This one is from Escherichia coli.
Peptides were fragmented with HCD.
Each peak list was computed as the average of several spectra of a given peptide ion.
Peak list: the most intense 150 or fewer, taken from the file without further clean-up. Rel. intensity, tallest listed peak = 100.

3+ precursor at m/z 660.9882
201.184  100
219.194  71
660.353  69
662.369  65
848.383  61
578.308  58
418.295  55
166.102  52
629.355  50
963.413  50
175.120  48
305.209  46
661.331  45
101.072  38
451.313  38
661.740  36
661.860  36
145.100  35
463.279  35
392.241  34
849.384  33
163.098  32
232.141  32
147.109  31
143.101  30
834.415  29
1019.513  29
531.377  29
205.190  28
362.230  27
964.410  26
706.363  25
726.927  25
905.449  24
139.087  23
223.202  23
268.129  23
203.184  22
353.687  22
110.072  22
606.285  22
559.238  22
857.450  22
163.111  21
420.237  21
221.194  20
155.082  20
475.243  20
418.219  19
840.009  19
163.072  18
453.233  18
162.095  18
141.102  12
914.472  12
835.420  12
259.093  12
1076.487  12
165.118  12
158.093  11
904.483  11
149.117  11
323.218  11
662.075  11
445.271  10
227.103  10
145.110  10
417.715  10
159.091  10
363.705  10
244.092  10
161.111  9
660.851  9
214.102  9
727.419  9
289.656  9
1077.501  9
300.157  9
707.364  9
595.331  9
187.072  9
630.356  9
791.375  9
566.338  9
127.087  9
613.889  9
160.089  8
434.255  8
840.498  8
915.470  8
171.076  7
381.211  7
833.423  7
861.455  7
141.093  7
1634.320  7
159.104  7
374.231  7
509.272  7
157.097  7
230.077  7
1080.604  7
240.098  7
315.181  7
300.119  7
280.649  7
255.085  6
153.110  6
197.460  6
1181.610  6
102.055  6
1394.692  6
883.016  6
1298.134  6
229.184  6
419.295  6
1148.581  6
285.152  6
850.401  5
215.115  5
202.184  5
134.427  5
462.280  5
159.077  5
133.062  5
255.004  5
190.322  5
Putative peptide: (+304.21)-SADQQALN(+0.98)GGQMGWGR
ID confidence: 99%
Runners-up: none
Modifications: an iTRAQ 8-plex tag on the N-terminus and deamidation on N8; Chemical formula: C75[13C]7H129N26[15N]O28S; Theoretical neutral mass: 1979.9426 Da; Explained intensity: 29%; Protein match: Chaperone SurA (surA, P0ABZ6); Location: 220-235; Organism: Escherichia coli; Residues whose order the peaks leave open: G10-Q11
What each peak is: 101.072: Imm-Q, 158.093: y1-17, 159.091: Imm-W, 175.120: y1, 215.115: y2-17, 230.077: internal N(+0.98)GG, 232.141: y2, 300.157: internal ALN(+0.98), 305.209: whole tag, 392.241: b1, 418.219: y3, 445.271: b2-18, 463.279: b2, 475.243: y4, 578.308: b3, 606.285: y5, 706.363: b4, 707.364: b4 iso1, 791.375: y7, 834.415: b5, 835.420: b5 iso1, 848.383: y8, 849.384: y8 iso1, 850.401: y8 iso2, 905.449: b6, 963.413: y9, 964.410: y9 iso1, 1076.487: y10, 1077.501: y10 iso1